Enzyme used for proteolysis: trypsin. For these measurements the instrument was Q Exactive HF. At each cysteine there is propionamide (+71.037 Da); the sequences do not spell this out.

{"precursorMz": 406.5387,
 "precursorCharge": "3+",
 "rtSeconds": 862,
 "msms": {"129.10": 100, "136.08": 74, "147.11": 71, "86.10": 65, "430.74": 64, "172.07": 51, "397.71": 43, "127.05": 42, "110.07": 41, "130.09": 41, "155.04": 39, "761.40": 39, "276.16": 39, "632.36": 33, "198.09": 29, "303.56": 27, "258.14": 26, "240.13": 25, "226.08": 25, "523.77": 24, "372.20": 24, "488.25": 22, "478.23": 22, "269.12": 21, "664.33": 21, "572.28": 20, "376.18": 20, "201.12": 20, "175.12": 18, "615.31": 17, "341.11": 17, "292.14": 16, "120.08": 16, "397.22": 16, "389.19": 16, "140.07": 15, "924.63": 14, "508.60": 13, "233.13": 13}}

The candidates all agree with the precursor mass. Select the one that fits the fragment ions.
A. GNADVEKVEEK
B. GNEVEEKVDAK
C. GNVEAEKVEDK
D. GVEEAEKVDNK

A, sequence GNADVEKVEEK. In terms of matched b and y ions, the counts are 8 for A, 3 for B, 3 for C and 2 for D.

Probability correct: 0.99
Peak annotations: 129.10 y1-H2O; 130.09 y1-NH3; 147.11 y1; 155.04 b2-NH3; 172.07 b2; 226.08 b3-NH3; 258.14 y2-H2O; 276.16 y2; 341.11 b4-NH3; 372.20 y6-H2O²⁺; 430.74 y7²⁺; 488.25 y8²⁺; 523.77 y9²⁺; 572.28 y10-NH3²⁺; 632.36 y5; 761.40 y6